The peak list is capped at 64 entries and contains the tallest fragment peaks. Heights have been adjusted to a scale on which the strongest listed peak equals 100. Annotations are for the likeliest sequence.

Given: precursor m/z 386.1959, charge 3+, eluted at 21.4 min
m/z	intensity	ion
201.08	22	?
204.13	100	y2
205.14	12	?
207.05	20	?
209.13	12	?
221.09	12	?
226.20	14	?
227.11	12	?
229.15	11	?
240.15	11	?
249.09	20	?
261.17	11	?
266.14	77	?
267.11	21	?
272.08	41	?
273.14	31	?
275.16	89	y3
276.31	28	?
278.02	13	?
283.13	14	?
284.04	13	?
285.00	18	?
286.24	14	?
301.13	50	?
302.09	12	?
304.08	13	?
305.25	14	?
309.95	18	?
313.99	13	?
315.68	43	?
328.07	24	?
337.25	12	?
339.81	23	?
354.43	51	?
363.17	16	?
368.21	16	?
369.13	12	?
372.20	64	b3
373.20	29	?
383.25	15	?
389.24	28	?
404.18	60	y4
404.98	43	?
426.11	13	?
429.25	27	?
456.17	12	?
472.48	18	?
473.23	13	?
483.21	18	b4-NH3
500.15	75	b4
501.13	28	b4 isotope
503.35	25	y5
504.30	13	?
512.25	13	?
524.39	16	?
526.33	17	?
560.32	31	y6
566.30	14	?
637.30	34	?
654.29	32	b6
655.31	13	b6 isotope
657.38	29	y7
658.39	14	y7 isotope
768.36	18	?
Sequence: AYHQPGVEAGK
Confidence: confident, 99%
Mods: none
Molecular formula: C51H77N15O16
Theoretical neutral mass: 1155.5673 Da
Bond coverage: 7 of 10
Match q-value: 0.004
Precursor neutral mass: 1155.566 Da
Peptide ends: one end was not made by the enzyme

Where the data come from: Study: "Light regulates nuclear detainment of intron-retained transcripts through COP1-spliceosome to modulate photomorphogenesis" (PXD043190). The sample was sourced from Arabidopsis thaliana. Sample conditions: genotype: DCS5 overexpression (YFP tag); treatment: immunoprecipitation bait DCS5 (YFP tag). Protein cleavage by trypsin. Instrument: Orbitrap Fusion; fragmentation: HCD. Low-resolution MS/MS; allow 0.5 m/z on fragment masses.